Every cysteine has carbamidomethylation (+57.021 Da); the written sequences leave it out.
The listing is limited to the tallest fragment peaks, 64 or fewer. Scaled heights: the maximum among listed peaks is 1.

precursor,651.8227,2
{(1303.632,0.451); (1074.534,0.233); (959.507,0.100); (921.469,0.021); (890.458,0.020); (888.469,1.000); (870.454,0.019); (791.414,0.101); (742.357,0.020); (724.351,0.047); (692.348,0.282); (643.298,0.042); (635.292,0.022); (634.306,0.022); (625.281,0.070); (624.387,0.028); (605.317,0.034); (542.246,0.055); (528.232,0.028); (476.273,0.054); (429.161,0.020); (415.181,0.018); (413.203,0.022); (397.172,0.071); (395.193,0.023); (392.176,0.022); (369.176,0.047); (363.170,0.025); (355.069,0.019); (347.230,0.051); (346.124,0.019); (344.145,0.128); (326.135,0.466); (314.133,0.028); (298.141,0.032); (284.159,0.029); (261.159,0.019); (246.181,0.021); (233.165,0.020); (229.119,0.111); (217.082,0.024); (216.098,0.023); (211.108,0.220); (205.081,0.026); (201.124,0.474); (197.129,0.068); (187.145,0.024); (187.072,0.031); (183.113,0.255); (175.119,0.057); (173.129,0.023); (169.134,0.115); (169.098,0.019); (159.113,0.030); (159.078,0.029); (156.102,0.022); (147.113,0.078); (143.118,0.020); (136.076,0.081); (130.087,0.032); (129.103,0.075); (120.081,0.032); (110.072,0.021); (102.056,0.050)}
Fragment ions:
102.06  a1
129.10  y1-H2O
130.09  y1-NH3
147.11  y1
159.08  DA-CO internal
169.10  AP internal
169.13  PV-CO internal
187.07  DA internal
197.13  PV internal
201.12  a2
211.11  b2-H2O
217.08  SE internal
229.12  b2
246.18  y2
284.16  PVS internal
326.14  b3-H2O
344.15  b3
346.12  SEE internal
347.23  y3
397.17  b4-H2O
413.20  PVSE internal
415.18  b4
476.27  y4
542.25  PVSEE internal
605.32  y5
643.30  PVSEET internal
692.35  y6
791.41  y7
870.45  y8-H2O
888.47  y8
959.51  y9
1074.53  y10
Possible peptides:
1. EVDAPVSEETVK - secure
PTMs: none; Precursor error: -3.2 ppm; Intensity explained: 72%; Bonds covered: 10 of 11; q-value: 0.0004; Source protein: Uncharacterized protein (SMACR_03978, A0A8S9A0S3); Organism: Sordaria macrospora

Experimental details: Organism(s): Sordaria macrospora. Conditions of this sample: material: mycelium; medium: Sordaria Westergaard's medium with 50 nM biotin and 40 mg/L arginine; time: 4 days growth; treatment: biotin boost 10 µM, 30 min; extract: biotin affinity purification (Strep-Tactin). The proteins were cleaved with trypsin. The spectra were recorded on Q Exactive HF. The peak lists were processed by MaxQuant, which moves fragments of known charge to their 1+ m/z.